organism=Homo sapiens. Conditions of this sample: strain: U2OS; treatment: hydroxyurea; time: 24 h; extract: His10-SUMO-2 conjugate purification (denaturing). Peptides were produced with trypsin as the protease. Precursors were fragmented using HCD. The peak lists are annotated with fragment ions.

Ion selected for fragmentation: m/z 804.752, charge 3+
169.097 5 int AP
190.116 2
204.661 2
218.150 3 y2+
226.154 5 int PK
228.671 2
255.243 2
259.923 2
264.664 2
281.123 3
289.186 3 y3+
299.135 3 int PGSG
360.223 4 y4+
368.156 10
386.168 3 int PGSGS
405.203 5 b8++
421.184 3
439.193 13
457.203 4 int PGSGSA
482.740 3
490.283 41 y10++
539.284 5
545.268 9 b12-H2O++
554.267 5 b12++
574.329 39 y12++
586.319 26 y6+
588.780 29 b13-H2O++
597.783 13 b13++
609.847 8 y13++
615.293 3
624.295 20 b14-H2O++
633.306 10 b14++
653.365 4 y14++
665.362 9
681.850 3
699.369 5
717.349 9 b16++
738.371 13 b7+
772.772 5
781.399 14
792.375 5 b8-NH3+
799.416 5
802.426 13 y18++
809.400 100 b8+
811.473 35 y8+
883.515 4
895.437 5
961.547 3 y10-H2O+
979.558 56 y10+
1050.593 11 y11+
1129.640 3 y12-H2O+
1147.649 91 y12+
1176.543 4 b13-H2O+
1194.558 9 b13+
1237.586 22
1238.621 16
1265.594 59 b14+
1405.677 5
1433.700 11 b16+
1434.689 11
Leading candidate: [+43.0058]-THRGATAAPGSGSAPAPAPKPEAAAK [high, 90%]
Chemical formula: C102H166N34O34
Calculated mass: 2411.2306 Da
Intensity explained: 81%
Cleavages seen: 12 of 25
Source protein: Zinc finger protein 316 (ZNF316, A6NFI3)
Location: 936-961
Taxon: Homo sapiens
Residues the ladder does not order: T1-A7, P9-G12, P17-A18, P19-K20, P21-E22, A25-K26